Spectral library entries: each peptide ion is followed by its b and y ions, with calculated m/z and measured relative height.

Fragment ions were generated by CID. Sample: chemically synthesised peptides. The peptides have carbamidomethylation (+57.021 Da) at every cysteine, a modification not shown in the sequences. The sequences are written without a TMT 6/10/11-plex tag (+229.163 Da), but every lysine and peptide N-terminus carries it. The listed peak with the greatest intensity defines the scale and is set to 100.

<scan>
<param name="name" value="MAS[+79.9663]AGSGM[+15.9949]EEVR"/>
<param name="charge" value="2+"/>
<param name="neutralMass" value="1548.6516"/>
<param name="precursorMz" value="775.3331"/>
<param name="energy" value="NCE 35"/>
<masses>274.1874 361.2107 403.2299 432.2478 532.2725 599.2462 670.2833 679.3079 727.3047 736.3294 823.3615 880.3829 951.4200 1118.4183 1276.4789 1375.5472</masses>
<heights>4 4 2 2 1 1 1 1 100 9 1 3 8 1 3 2</heights>
<ion>"y2" "b1" "y3" "b2" "y4" "b3" "b4" "y5" "b5" "y6" "y7" "y8" "y9" "y10" "b10" "b11"</ion>
</scan>

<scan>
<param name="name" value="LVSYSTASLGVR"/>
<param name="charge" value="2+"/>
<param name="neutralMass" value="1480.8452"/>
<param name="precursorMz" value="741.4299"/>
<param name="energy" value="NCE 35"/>
<masses>274.1874 301.6847 331.2088 343.2543 442.3227 444.2929 520.7722 529.3547 531.3250 570.3064 602.3621 692.4180 703.4097 779.4501 790.4418 880.4977 951.5349 953.5051 1038.5669 1040.5371 1139.6055 1151.6510 1208.6724 1307.7408</masses>
<heights>2 5 5 60 53 11 3 23 8 4 15 22 19 15 31 12 12 23 19 100 95 6 20 21</heights>
<ion>"y2" "y6++" "y3" "b1" "b2" "y4" "y10++" "b3" "y5" "y11++" "y6" "b4" "y7" "b5" "y8" "b6" "b7" "y9" "b8" "y10" "y11" "b9" "b10" "b11"</ion>
</scan>

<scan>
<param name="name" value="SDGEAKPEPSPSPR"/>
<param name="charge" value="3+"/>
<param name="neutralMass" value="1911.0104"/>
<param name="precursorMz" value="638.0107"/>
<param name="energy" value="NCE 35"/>
<masses>272.1717 317.2022 432.2292 433.7220 456.2565 489.2506 523.7978 543.2885 572.3242 612.3509 618.2932 640.3413 647.8694 685.3718 689.3303 712.3907 728.8878 740.9015 769.3839 777.4142 798.4150 820.9302 866.4366 869.4566 1046.5883</masses>
<heights>4 5 49 11 9 3 100 2 11 11 27 24 37 3 10 3 23 82 1 1 5 28 40 21 4</heights>
<ion>"y2" "b1" "b2" "y8++" "y4" "b3" "b6++" "y5" "b7++" "y9++" "b4" "y6" "y10++" "b9++" "b5" "y11++" "b10++" "y12++" "y7" "b11++" "y13++" "b12++" "y8" "b13++" "b6"</ion>
</scan>

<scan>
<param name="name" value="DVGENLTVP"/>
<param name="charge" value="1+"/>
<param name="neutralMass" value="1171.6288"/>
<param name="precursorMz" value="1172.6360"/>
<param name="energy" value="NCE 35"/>
<masses>444.2656 630.3297 744.3726 857.4566 958.5043 1057.5728</masses>
<heights>1 4 7 15 30 100</heights>
<ion>"b2" "b4" "b5" "b6" "b7" "b8"</ion>
</scan>

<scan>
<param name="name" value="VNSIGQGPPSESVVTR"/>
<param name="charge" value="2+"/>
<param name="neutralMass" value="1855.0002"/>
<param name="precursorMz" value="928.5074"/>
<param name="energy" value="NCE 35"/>
<masses>276.1666 329.2386 375.2350 443.2816 474.3035 486.2614 530.3136 561.3355 578.8015 607.3122 643.3976 690.3781 700.4191 707.3702 777.4101 828.4777 874.4629 885.4991 971.5156 982.5519 1028.5371 1156.5957 1166.6367 1213.6172 1295.6793 1326.7012 1382.7113 1413.7333 1481.7798 1527.7761 1580.8481 1681.8959</masses>
<heights>2 11 4 21 4 2 43 40 2 1 41 9 27 2 5 85 16 83 68 5 84 11 6 100 26 23 6 18 7 46 9 14</heights>
<ion>"y2" "b1" "y3" "b2" "y4" "y9++" "b3" "y5" "y11++" "y12++" "b4" "y6" "b5" "y14++" "y7" "b6" "y8" "b7" "y9" "b8" "y10" "y11" "b10" "y12" "b11" "y13" "b12" "y14" "b13" "y15" "b14" "b15"</ion>
</scan>

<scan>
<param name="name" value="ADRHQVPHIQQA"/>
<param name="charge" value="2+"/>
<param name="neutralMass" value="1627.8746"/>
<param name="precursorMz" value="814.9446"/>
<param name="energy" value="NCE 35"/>
<masses>301.2073 346.1721 416.2343 459.2562 468.7643 517.2906 529.2805 572.3354 585.8201 596.3151 607.3311 642.3621 664.8445 693.3679 706.3914 709.3943 770.4207 792.4363 837.4529 920.4948 936.5213 1033.5741 1057.5537 1170.6329 1213.6549 1283.7170 1328.6818</masses>
<heights>1 2 14 3 1 1 2 10 27 10 3 80 2 87 47 9 48 26 10 3 100 2 4 5 19 13 2</heights>
<ion>"b1" "y3" "b2" "y4" "b6++" "b7++" "y9++" "b3" "b8++" "y5" "y10++" "b9++" "y11++" "y6" "b10++" "b4" "b11++" "y7" "b5" "y8" "b6" "b7" "y9" "b8" "y10" "b9" "y11"</ion>
</scan>

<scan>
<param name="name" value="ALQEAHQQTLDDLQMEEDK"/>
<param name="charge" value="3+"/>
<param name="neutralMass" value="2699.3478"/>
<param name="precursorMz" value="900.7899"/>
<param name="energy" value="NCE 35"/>
<masses>301.2073 376.2757 414.2914 440.2479 491.3027 504.7471 542.3500 568.3065 618.8303 620.3453 671.3926 675.3724 676.3161 732.8859 742.4297 749.3879 790.3993 846.9413 879.4886 880.4283 910.9706 976.4909 979.9700 1007.5472 1008.4869 1015.4885 1041.0122 1105.5334 1121.5710 1135.6057 1163.0470 1200.5812 1236.6534 1351.6249 1464.7644 1565.7566 1579.7914 1692.8755 1693.8152</masses>
<heights>2 25 3 9 11 12 6 30 16 23 28 11 9 50 26 32 100 47 33 60 35 22 4 14 26 12 21 12 21 5 24 1 21 16 6 5 1 1 3</heights>
<ion>"b1" "y1" "b2" "b6++" "y2" "y6++" "b3" "b8++" "b9++" "y3" "b4" "b10++" "y9++" "b11++" "b5" "y4" "b12++" "b13++" "b6" "y5" "b14++" "b15++" "y14++" "b7" "y6" "y15++" "b16++" "b17++" "y7" "b8" "b18++" "y18++" "b9" "y9" "b11" "y11" "b12" "b13" "y12"</ion>
</scan>

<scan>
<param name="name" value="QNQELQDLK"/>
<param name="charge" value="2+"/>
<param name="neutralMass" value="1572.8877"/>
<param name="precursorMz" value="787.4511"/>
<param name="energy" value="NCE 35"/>
<masses>358.2288 376.2757 472.2717 489.3598 600.3303 604.3867 729.3729 732.4453 842.4570 845.5294 970.5155 974.5720 1085.5425 1102.6306 1198.6266 1216.6735</masses>
<heights>8 16 7 89 8 11 24 9 14 19 12 9 100 4 12 17</heights>
<ion>"b1" "y1" "b2" "y2" "b3" "y3" "b4" "y4" "b5" "y5" "b6" "y6" "b7" "y7" "b8" "y8"</ion>
</scan>

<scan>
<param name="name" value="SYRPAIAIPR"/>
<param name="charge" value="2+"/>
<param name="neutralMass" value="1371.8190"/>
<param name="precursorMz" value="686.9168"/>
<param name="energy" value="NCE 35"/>
<masses>272.1717 317.2022 369.2371 385.2558 402.7319 447.2876 456.2929 459.2740 480.2656 494.7925 528.8193 551.3345 569.3770 599.8609 636.3667 640.4141 733.4194 737.4669 804.4565 893.5679 917.5406 988.5778 1056.6312 1101.6617 1198.7146</masses>
<heights>21 7 1 5 1 4 6 7 14 53 17 79 6 43 44 4 2 100 5 2 6 28 6 80 33</heights>
<ion>"y2" "b1" "y7++" "y3" "b5++" "y8++" "y4" "b6++" "b2" "b7++" "y9++" "b8++" "y5" "b9++" "b3" "y6" "b4" "y7" "b5" "y8" "b6" "b7" "y9" "b8" "b9"</ion>
</scan>

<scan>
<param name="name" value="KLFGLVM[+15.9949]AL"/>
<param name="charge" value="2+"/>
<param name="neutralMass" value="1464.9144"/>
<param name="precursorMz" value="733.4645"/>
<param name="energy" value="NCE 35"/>
<masses>350.1744 449.2428 452.8047 509.3467 558.8809 562.3269 587.4281 619.3484 632.3986 667.9172 700.5121 766.4167 847.5806 879.5009 904.6021 1017.6861 1116.7545</masses>
<heights>7 2 6 26 76 1 6 3 100 87 20 2 8 1 4 12 20</heights>
<ion>"y3" "y4" "b4++" "b5++" "b6++" "y5" "b1" "y6" "b7++" "b8++" "b2" "y7" "b3" "y8" "b4" "b5" "b6"</ion>
</scan>